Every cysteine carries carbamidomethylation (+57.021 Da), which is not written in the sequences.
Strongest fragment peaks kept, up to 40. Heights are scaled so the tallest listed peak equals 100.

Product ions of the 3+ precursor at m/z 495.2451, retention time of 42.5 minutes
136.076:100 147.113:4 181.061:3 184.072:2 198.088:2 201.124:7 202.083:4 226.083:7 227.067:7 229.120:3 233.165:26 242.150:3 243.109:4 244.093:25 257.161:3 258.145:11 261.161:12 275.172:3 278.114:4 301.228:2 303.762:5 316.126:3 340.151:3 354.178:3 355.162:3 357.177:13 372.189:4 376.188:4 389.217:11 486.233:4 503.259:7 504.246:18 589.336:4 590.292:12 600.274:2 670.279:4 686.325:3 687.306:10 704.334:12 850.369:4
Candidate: FLQDIYNSNNQK [99%]
Modifications: none
Calculated monoisotopic mass: 1482.7103 Da
Bonds covered: 8 of 11
Protein match: Fibrinogen gamma chain (FGG, F6W2Y1)
Species: Equus caballus
Peak labels: 136.076: imm(Y) | 147.113: y1 | 184.072: internal-NS-18 | 201.124: internal-DI-28 | 202.083: internal-NS | 229.120: internal-DI | 233.165: a2 | 242.150: internal-LQ | 243.109: internal-NQ | 244.093: internal-QD | 257.161: y2-18 | 258.145: y2-17 | 261.161: b2 | 275.172: y2 | 278.114: internal-YN | 316.126: internal-NSN | 357.177: internal-LQD | 372.189: b3-17 | 389.217: b3 | 486.233: b4-18 | 503.259: y4 | 504.246: b4 | 590.292: y5 | 686.325: y6-18 | 687.306: y6-17 | 704.334: y6 | 850.369: y7-17

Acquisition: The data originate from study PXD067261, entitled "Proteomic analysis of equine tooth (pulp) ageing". Sample origin: Equus caballus. Conditions of this sample: material: dental pulp of cheek tooth; extract: guanidine hydrochloride extract. The protease used was trypsin. Tandem mass spectra were obtained on Q Exactive HF.